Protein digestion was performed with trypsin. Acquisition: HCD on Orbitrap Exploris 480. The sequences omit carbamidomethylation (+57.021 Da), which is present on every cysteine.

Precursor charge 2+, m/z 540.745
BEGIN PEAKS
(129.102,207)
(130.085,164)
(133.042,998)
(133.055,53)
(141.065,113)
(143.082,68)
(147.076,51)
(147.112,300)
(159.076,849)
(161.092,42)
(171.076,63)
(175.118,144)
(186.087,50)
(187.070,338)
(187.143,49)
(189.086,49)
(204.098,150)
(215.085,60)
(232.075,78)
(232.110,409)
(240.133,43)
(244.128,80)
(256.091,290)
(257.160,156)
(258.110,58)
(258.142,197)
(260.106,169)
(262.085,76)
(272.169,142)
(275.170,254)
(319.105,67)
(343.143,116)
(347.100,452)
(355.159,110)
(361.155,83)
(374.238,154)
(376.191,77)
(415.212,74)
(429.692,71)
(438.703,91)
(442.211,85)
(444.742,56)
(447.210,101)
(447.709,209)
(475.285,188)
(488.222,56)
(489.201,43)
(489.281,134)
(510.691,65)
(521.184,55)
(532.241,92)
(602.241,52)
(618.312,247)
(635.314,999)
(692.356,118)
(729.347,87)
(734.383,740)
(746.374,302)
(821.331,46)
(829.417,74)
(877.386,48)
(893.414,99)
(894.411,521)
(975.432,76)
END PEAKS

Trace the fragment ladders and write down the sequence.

The uncharged mass of the precursor at m/z 540.745 (2+) is 1079.475 Da.

The y series is read from the C-terminus and starts from water plus a proton (19.018):
y1 147.112: +128.094 = K
y2 275.170: +128.058 = Q
y3 374.238: +99.068 = V
y4 475.285: +101.047 = T
y5 635.314: +160.029 = C(+57.02)
y6 734.383: +99.069 = V
y7 894.411: +160.028 = C(+57.02)
The whole peptide (MH+) lies 186.07 above the last y ion, matching maybe W, or A + D, or E + G; order not shown

b series, read from the N-terminus, beginning at a proton (1.007):
b(n) 187.070: +186.063 = maybe W, or A + D, or E + G; order not shown
b(n) 347.100: +160.030 = C(+57.02)

These steps get as far as {186.063}CVCTVQK, leaving the gaps open.

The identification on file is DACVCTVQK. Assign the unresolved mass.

DA accounts for the 186.063 gap (calc. 186.064).
Total: 1079.474 Da calculated, 1079.475 Da from the precursor.

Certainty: near certain, 99%
Annotated peaks: 129.102 (y1-H2O) | 130.085 (y1-NH3) | 133.042 (imm C(cam)) | 147.112 (y1) | 159.076 (a2) | 187.070 (b2) | 232.075 (int(AC)) | 232.110 (int(CV-CO)) | 257.160 (y2-H2O) | 258.142 (y2-NH3) | 260.106 (int(CV)) | 262.085 (int(CT)) | 275.170 (y2) | 319.105 (a3) | 343.143 (int(VCT-H2O)) | 347.100 (b3) | 361.155 (int(VCT)) | 374.238 (y3) | 438.703 (y7-H2O^2+) | 447.709 (y7^2+) | 475.285 (y4) | 521.184 (int(CVCT)) | 635.314 (y5) | 734.383 (y6) | 877.386 (y7-NH3) | 894.411 (y7)